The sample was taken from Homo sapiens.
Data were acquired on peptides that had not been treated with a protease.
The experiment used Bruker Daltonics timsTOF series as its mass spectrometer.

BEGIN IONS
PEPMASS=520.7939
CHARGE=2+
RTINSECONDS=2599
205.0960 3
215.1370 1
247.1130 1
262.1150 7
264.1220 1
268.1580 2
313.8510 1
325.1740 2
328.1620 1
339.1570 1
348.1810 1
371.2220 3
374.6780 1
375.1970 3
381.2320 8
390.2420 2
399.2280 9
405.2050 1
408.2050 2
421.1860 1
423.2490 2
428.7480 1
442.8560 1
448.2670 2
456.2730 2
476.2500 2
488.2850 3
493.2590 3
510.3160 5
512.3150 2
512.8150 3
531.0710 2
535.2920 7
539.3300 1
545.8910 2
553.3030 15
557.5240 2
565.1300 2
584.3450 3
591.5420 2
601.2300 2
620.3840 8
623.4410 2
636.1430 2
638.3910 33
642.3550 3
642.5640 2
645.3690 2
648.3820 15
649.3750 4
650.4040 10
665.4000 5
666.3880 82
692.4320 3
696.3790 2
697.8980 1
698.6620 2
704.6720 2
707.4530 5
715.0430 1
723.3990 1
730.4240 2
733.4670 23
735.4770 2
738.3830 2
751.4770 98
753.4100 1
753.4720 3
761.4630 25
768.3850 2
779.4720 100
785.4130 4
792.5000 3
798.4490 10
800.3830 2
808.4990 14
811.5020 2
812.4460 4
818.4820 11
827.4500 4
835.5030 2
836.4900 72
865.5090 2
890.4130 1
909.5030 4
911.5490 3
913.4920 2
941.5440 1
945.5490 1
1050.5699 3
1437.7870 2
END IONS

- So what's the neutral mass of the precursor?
  The m/z less the proton mass (1.00728), all multiplied by 2, is 1039.573 Da.

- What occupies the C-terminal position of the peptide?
  Tryptophan, W.

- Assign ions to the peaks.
  205.10,y1
262.12,y2
375.20,y3
488.29,y4
642.36,y6
798.45,y7
911.55,y8
456.27,y8++
399.23,b3
553.30,b5
666.39,b6
779.47,b7
390.24,b7++
836.49,b8
381.23,b3-H2O
535.29,b5-H2O
268.16,b5-H2O++
648.38,b6-H2O
649.38,b6-NH3
761.46,b7-H2O
818.48,b8-H2O
215.14,a2
638.39,a6
751.48,a7
808.50,a8

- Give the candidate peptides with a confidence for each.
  {"ELRPGLIGW": "99%"}